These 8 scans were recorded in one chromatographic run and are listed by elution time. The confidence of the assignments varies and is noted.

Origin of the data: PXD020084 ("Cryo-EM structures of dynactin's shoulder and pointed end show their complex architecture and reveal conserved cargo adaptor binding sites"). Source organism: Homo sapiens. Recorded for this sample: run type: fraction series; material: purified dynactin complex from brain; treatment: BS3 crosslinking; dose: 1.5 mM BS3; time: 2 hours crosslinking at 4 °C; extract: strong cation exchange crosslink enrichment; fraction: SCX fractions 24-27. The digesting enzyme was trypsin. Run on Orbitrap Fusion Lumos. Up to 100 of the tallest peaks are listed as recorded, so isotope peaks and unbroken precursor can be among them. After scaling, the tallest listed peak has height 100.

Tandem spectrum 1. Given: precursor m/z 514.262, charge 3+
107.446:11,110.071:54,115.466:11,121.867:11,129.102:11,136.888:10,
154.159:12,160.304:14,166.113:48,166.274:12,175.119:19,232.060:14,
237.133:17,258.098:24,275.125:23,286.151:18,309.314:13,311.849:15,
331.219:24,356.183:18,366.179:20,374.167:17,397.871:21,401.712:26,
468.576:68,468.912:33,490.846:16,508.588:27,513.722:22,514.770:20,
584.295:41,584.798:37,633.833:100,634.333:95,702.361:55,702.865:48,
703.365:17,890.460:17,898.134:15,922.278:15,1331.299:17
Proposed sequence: HHVLHDQEVDRR (99%)
Ions assigned:
175.119: y1
331.219: y2
166.113: y2++
401.712: y6++
584.295: y9++
633.833: y10++
702.361: y11++
468.576: y11+++
275.125: b2
356.183: b3-H2O
508.588: parent-NH3+++
237.133: HV internal
366.179: LHD internal
110.071: imm(H)
468.912: y11+++ isotope
584.798: y9++ isotope
634.333: y10++ isotope
702.865: y11++ isotope
703.365: y11++ 2nd isotope

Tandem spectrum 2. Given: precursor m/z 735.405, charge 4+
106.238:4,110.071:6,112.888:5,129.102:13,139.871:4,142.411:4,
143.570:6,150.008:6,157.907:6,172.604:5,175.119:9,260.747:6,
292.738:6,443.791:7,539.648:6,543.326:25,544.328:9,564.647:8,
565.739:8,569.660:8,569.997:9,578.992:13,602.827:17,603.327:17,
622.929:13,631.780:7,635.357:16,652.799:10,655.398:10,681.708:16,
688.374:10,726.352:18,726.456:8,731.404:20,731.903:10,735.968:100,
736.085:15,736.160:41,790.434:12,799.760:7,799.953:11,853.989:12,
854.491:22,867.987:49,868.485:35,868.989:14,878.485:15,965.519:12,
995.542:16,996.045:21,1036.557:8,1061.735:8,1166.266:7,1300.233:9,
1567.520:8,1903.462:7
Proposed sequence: RGHSAQIAKPIRPGQHPAASPTHPSAIR (90%)
Ions assigned:
175.119: y1
543.326: y5
878.485: y8
965.519: y9
1036.557: y10
602.827: y12++
995.542: y19++
867.987: b16++
578.992: b16+++
110.071: imm(H)
544.328: y5 isotope
603.327: y12++ isotope
868.485: b16++ isotope
868.989: b16++ 2nd isotope
996.045: y19++ isotope

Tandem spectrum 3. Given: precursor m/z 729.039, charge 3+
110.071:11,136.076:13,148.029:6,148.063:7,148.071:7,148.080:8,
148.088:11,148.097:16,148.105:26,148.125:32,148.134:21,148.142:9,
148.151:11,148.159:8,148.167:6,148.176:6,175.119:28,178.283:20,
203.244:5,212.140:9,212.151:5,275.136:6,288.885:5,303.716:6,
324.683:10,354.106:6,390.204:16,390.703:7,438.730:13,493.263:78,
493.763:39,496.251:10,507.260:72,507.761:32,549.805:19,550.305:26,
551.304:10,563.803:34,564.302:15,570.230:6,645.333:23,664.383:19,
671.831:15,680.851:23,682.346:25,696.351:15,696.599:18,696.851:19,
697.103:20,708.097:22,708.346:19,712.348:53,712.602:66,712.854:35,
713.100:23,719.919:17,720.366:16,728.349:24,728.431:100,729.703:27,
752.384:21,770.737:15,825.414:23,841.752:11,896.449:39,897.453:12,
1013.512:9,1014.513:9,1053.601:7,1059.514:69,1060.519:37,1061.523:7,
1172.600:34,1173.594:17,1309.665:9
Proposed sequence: KRHEMPPHIYAISESAYR (99%)
Ions assigned:
175.119: y1
496.251: y4
825.414: y7
896.449: y8
1059.514: y9
1172.600: y10
1309.665: y11
752.384: y13++
682.346: b5
390.204: b6++
438.730: b7++
1013.512: b8
507.260: b8++
563.803: b9++
645.333: b10++
680.851: b11++
110.071: imm(H)
136.076: imm(Y)
390.703: b6++ isotope
507.761: b8++ isotope
564.302: b9++ isotope
897.453: y8 isotope
1014.513: b8 isotope
1060.519: y9 isotope
1061.523: y9 2nd isotope
1173.594: y10 isotope

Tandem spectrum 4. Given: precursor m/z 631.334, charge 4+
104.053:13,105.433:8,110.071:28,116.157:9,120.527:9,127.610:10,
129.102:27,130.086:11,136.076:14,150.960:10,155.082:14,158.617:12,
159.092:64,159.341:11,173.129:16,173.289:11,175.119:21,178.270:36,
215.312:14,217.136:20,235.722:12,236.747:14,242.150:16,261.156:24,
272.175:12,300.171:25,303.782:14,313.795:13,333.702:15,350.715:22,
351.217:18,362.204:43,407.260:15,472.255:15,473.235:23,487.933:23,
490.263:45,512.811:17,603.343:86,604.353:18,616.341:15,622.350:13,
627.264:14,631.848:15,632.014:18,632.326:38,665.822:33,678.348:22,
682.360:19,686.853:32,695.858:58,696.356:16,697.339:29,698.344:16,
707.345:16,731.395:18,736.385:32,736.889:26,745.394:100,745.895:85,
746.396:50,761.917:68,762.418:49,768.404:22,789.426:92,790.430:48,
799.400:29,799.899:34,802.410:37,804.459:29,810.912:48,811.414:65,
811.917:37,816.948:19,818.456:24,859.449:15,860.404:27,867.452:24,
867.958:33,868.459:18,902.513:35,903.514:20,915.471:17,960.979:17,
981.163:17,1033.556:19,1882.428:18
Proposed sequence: SSGRTAHYKLTSTVMLWLQTNK (90%)
Ions assigned:
261.156: y2
362.204: y3
490.263: y4
603.343: y5
789.426: y6
902.513: y7
1033.556: y8
697.339: b7
860.404: b8
695.858: b13++
745.394: b14++
810.912: b15++
867.452: b16++
129.102: y1-H2O
130.086: y1-NH3
472.255: y4-H2O
473.235: y4-NH3
686.853: b13-H2O++
736.385: b14-H2O++
242.150: LQ internal
272.175: LW-CO internal
300.171: LW internal
104.053: imm(M)
110.071: imm(H)
136.076: imm(Y)
159.092: imm(W)
696.356: b13++ isotope
698.344: b7 isotope
736.889: b14-H2O++ isotope
745.895: b14++ isotope
746.396: b14++ 2nd isotope
790.430: y6 isotope
811.414: b15++ isotope
811.917: b15++ 2nd isotope
867.958: b16++ isotope
868.459: b16++ 2nd isotope
903.514: y7 isotope

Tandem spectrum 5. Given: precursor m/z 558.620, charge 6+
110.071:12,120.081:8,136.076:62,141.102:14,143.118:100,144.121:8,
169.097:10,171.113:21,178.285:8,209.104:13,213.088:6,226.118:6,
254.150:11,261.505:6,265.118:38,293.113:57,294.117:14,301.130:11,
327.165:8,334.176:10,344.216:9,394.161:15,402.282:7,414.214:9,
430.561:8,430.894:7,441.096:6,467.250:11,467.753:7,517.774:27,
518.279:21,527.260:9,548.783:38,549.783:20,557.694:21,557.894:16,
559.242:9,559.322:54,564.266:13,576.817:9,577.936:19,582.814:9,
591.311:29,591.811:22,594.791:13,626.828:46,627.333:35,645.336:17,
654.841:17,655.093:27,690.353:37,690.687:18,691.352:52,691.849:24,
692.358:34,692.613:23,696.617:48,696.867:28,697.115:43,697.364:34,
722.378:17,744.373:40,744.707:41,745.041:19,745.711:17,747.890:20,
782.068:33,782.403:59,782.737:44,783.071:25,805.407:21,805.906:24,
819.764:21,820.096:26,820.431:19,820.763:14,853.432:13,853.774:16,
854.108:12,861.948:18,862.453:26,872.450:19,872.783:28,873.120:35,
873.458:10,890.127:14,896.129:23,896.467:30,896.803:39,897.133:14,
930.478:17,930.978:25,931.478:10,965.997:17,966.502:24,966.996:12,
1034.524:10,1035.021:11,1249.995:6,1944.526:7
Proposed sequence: GIYETPAGTILYHAHLDIEAFTMDREVRK (99%)
Ions assigned:
402.282: y3
344.216: y5++
467.250: y7++
517.774: y8++
591.311: y9++
626.828: y10++
691.352: y11++
747.890: y12++
805.407: y13++
861.948: y14++
930.478: y15++
965.997: y16++
782.068: y19+++
819.764: y20+++
853.432: y21+++
872.450: y22+++
896.129: y23+++
171.113: b2
334.176: b3
564.266: b5
744.373: b14++
143.118: a2
141.102: PA-CO internal
169.097: PA internal
209.104: HA internal
226.118: PAG internal
265.118: YE-CO internal
293.113: YE internal
301.130: YH internal
327.165: TPAG internal
394.161: YET internal
414.214: LYH internal
110.071: imm(H)
120.081: imm(F)
136.076: imm(Y)
144.121: a2 isotope
294.117: YE internal isotope
467.753: y7++ isotope
518.279: y8++ isotope
591.811: y9++ isotope
627.333: y10++ isotope
691.849: y11++ isotope
782.403: y19+++ isotope
782.737: y19+++ 2nd isotope
783.071: y19+++ 3rd isotope
805.906: y13++ isotope
820.096: y20+++ isotope
820.431: y20+++ 2nd isotope
820.763: y20+++ 3rd isotope
853.774: y21+++ isotope
854.108: y21+++ 2nd isotope
862.453: y14++ isotope
872.783: y22+++ isotope
873.120: y22+++ 2nd isotope
873.458: y22+++ 3rd isotope
896.467: y23+++ isotope
896.803: y23+++ 2nd isotope
897.133: y23+++ 3rd isotope
930.978: y15++ isotope
931.478: y15++ 2nd isotope
966.502: y16++ isotope
966.996: y16++ 2nd isotope

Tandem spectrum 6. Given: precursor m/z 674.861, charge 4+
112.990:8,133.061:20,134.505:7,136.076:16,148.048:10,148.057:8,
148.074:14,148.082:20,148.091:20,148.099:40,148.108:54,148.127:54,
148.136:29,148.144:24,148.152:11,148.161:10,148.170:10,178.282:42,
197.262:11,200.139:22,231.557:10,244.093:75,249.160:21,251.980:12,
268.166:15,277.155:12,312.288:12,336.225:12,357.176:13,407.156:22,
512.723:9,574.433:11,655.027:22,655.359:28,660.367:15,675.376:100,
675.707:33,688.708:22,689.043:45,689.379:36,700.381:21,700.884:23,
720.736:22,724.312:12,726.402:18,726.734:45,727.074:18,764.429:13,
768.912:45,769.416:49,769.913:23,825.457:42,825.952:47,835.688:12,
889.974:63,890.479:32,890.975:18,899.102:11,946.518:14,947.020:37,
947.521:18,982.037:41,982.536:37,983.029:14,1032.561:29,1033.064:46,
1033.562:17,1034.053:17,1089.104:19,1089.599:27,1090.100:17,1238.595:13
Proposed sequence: DQYLLTALELHTELLESGRELPR (90%)
Ions assigned:
700.381: y12++
768.912: y13++
825.457: y14++
889.974: y15++
946.518: y16++
982.037: y17++
655.027: y17+++
1032.561: y18++
688.708: y18+++
1089.104: y19++
726.402: y19+++
244.093: b2
407.156: b3
136.076: imm(Y)
655.359: y17+++ isotope
689.043: y18+++ isotope
689.379: y18+++ 2nd isotope
700.884: y12++ isotope
726.734: y19+++ isotope
727.074: y19+++ 2nd isotope
769.416: y13++ isotope
769.913: y13++ 2nd isotope
825.952: y14++ isotope
890.479: y15++ isotope
890.975: y15++ 2nd isotope
982.536: y17++ isotope
983.029: y17++ 2nd isotope
1033.064: y18++ isotope
1033.562: y18++ 2nd isotope
1089.599: y19++ isotope
1090.100: y19++ 2nd isotope

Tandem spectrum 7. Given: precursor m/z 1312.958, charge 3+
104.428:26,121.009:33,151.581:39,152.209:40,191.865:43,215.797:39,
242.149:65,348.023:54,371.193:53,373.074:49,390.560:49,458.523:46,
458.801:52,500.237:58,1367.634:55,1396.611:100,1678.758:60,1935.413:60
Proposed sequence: LQEELSQAESTIDELKEQVDAALGAEEM[Oxidation]VEMLTDR (35%); alternatively LQEELSQAESTIDELKEQVDAALGAEEMVEM[Oxidation]LTDR (25%); alternatively another sequence or form (40%)
The fragments leave the site open.
Ions assigned for the leading candidate:
1396.611: y12
242.149: b2
371.193: b3
500.237: b4

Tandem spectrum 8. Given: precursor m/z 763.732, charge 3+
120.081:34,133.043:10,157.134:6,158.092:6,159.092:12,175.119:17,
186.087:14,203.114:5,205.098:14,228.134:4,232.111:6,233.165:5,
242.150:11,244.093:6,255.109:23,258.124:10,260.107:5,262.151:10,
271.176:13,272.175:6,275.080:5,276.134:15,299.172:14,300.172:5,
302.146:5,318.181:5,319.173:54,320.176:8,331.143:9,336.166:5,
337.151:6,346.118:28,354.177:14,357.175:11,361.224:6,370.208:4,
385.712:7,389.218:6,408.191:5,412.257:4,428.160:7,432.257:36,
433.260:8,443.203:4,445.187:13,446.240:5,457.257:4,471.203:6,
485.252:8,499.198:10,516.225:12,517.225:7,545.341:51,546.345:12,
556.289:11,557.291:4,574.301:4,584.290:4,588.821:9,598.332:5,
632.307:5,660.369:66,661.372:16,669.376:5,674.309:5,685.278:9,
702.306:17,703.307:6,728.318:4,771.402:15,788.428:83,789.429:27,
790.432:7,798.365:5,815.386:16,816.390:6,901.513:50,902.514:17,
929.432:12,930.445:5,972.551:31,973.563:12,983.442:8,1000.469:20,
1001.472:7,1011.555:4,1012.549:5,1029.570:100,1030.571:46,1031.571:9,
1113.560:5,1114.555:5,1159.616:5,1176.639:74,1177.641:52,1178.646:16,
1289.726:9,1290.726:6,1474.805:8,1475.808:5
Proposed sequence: ANC[Carbamidomethyl]VAWLGGAIFGALQDILGSR (99%)
Ions assigned:
175.119: y1
262.151: y2
319.173: y3
432.257: y4
545.341: y5
660.369: y6
788.428: y7
901.513: y8
972.551: y9
1029.570: y10
1176.639: y11
588.821: y11++
1289.726: y12
1474.805: y15
186.087: b2
346.118: b3
445.187: b4
516.225: b5
702.306: b6
815.386: b7
929.432: b9
1000.469: b10
1113.560: b11
302.146: y3-NH3
771.402: y7-NH3
385.712: y7-H2O++
1011.555: y10-H2O
1012.549: y10-NH3
1159.616: y11-NH3
428.160: b4-NH3
499.198: b5-NH3
685.278: b6-NH3
798.365: b7-NH3
983.442: b10-NH3
158.092: a2
674.309: a6
205.098: FG internal
228.134: LGG internal
232.111: C[Carbamidomethyl]V-CO internal
242.150: LQ internal
244.093: QD internal
258.124: AW internal
260.107: C[Carbamidomethyl]V internal
272.175: WL-CO internal
275.080: NC[Carbamidomethyl] internal
276.134: FGA internal
299.172: LGGA internal
300.172: WL internal
318.181: IFG internal
331.143: C[Carbamidomethyl]VA internal
357.175: LQD internal
370.208: GALQ internal
389.218: GAIF internal
517.225: C[Carbamidomethyl]VAW internal
120.081: imm(F)
133.043: imm(C(cam))
159.092: imm(W)
320.176: y3 isotope
433.260: y4 isotope
546.345: y5 isotope
661.372: y6 isotope
703.307: b6 isotope
789.429: y7 isotope
790.432: y7 2nd isotope
816.390: b7 isotope
902.514: y8 isotope
973.563: y9 isotope
1001.472: b10 isotope
1030.571: y10 isotope
1031.571: y10 2nd isotope
1114.555: b11 isotope
1177.641: y11 isotope
1178.646: y11 2nd isotope
1290.726: y12 isotope
1475.808: y15 isotope